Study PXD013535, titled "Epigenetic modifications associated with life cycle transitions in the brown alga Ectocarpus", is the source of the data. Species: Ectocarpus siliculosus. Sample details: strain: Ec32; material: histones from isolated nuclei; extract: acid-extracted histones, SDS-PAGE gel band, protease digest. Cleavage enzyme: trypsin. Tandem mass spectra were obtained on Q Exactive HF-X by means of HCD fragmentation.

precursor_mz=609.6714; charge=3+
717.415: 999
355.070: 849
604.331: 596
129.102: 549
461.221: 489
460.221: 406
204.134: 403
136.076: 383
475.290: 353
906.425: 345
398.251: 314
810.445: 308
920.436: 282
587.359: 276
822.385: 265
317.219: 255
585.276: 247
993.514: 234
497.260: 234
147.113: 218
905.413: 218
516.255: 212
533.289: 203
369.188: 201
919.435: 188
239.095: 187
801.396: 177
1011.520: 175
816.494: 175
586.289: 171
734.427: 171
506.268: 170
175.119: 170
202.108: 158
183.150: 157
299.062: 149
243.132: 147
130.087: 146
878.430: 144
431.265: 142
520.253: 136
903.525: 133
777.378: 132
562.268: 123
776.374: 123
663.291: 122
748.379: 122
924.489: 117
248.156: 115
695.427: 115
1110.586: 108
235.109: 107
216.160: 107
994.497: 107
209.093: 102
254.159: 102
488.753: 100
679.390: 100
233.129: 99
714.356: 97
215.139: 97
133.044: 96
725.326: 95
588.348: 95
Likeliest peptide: QRIPISDNSVIEGTLGK (very strong)
Molecular formula: C78H135N23O27; Matched intensity: 41%; From protein: 60S ribosomal protein L7 (Esi_0103_0025, D8LCF0); Organism: Ectocarpus siliculosus
Fragment assignments:
| m/z | ion |
|---|---|
| 129.10 | y1-H2O |
| 130.09 | y1-NH3 |
| 147.11 | y1 |
| 204.13 | y2 |
| 248.16 | b4(2+) |
| 317.22 | y3 |
| 398.25 | b3 |
| 475.29 | y5 |
| 497.26 | b9-H2O(2+) |
| 506.27 | b9(2+) |
| 604.33 | y6 |
| 695.43 | b6 |
| 717.42 | y7 |
| 810.45 | b7 |
| 816.49 | y8 |
| 903.53 | y9 |
| 924.49 | b8 |
| 993.51 | b9-H2O |
| 994.50 | b9-NH3 |
| 1011.52 | b9 |
| 1110.59 | b10 |